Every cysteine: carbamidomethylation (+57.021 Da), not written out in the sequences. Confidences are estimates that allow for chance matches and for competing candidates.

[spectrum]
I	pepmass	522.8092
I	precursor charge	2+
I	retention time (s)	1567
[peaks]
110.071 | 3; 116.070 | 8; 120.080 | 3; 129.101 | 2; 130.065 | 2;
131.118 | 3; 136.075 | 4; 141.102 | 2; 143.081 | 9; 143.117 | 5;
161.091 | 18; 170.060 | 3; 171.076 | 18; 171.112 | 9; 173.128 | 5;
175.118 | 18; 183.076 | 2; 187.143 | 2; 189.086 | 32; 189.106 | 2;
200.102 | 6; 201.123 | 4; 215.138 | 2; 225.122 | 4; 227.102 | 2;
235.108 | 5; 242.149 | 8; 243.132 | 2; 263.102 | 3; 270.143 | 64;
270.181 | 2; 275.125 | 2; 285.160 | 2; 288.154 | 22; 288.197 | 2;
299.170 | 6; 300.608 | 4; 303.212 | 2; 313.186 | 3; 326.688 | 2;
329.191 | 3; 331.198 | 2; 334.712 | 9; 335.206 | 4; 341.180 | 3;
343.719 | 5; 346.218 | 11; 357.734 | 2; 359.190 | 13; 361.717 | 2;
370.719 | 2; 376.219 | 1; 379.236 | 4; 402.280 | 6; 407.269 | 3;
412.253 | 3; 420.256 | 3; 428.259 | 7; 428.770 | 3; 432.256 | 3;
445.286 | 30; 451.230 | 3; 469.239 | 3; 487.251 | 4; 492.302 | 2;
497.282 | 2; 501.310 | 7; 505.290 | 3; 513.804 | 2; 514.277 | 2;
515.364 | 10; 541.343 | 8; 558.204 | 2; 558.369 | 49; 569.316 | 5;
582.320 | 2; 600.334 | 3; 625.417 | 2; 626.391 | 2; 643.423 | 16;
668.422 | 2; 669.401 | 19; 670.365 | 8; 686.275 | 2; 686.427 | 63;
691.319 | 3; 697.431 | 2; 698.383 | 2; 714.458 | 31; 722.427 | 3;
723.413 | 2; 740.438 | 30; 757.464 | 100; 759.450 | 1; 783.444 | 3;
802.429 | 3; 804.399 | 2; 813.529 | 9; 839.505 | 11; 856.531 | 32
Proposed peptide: STVAQLVK(carb)R [fairly high]
Modified residues: carbamylation on K8
Monoisotopic mass: 1043.6087 Da
Error: -4.7 ppm
Explained intensity: 73%
Bond coverage: 7 of 8
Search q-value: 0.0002
From protein: ATP synthase F(1) complex subunit alpha, mitochondrial (ATP5F1A, P25705)
Position in protein: 254-262
Protein's organism: Homo sapiens
Observed mass: 1043.604 Da
Order not shown by the fragments: S1-T2
Marked peaks:
| m/z | ion |
|---|---|
| 757.46 | y6 |
| 270.14 | b3-H2O |
| 686.43 | y5 |
| 558.37 | y4 |
| 856.53 | y7 |
| 189.09 | b2 |
| 740.44 | y6-NH3 |
| 445.29 | y3 |
| 288.15 | b3 |
| 669.40 | y5-NH3 |
| 161.09 | a2 |
| 175.12 | y1 |
| 171.08 | b2-H2O |
| 359.19 | b4 |
| 346.22 | y2 |
| 839.51 | y7-NH3 |
| 171.11 | internal VA |
| 242.15 | internal QL |
| 541.34 | y4-NH3 |
| 428.26 | y3-NH3 |
| 299.17 | internal VAQ |
| 200.10 | internal AQ |
| 173.13 | internal TV-CO |
| 143.12 | internal VA-CO |
| 343.72 | y5^2 |
| 201.12 | internal TV |
| 335.21 | y5-NH3^2 |
| 379.24 | y6^2 |
| 487.25 | b5 |
| 329.19 | y2-NH3 |
| 412.25 | internal VAQL |
| 600.33 | b6 |
| 420.26 | y7-NH3^2 |
| 341.18 | b4-H2O |
| 313.19 | internal AQL |
| 469.24 | b5-H2O |
| 428.77 | y7^2 |
| 513.80 | prec-H2O^2 |
| 331.20 | a4 |
| 582.32 | b6-H2O |
| 370.72 | y6-NH3^2 |

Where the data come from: The biological material was derived from Homo sapiens. Recorded for this sample: material: colon biopsy tissue; clinical group: severe ulcerative colitis; treatment: none (no infliximab history). Protein cleavage by trypsin. Instrument: Orbitrap Exploris 480 (fragmentation by HCD).